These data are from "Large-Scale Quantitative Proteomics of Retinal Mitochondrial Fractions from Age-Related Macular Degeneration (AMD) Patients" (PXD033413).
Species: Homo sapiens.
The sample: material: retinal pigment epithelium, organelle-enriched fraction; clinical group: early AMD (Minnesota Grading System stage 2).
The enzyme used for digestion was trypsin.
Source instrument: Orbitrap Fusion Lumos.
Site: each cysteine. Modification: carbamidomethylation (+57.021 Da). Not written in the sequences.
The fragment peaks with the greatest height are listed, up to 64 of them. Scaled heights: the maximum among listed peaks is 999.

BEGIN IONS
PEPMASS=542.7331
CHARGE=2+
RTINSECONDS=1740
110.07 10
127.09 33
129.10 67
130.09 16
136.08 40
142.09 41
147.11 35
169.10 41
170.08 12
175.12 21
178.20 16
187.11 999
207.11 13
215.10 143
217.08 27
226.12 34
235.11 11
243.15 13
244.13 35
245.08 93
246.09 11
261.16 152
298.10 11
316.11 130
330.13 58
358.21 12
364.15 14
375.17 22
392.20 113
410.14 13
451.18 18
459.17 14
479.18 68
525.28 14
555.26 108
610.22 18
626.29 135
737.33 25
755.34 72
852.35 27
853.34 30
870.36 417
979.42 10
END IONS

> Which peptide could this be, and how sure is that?
DVDEAYMNK
ID confidence: 0.99
Runners-up: none

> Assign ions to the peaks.
129.10  y1-H2O
130.09  y1-NH3
136.08  Imm-Y
147.11  y1
187.11  a2
207.11  int. AY-CO
215.10  b2
217.08  int. DE-CO
235.11  int. AY
243.15  y2-H2O
244.13  y2-NH3
245.08  int. DE
246.09  int. MN
261.16  y2
298.10  int. DEA-H2O
316.11  int. DEA
330.13  b3
364.15  int. EAY
375.17  y3-NH3
392.20  y3
459.17  b4
479.18  int. DEAY
555.26  y4
626.29  y5
737.33  y6-H2O
755.34  y6
852.35  y7-H2O
853.34  y7-NH3
870.36  y7

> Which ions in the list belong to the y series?
y1, y2, y3, y4, y5, y6 and y7.

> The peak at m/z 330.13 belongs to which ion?
That's b3 at m/z 330.13, in other words the first 3 residues (DVD), charge 1+.

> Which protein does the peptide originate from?
Keratin, type II cytoskeletal 8 (KRT8, P05787), residues 199 to 207.

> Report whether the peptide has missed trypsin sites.
Missed sites: 0.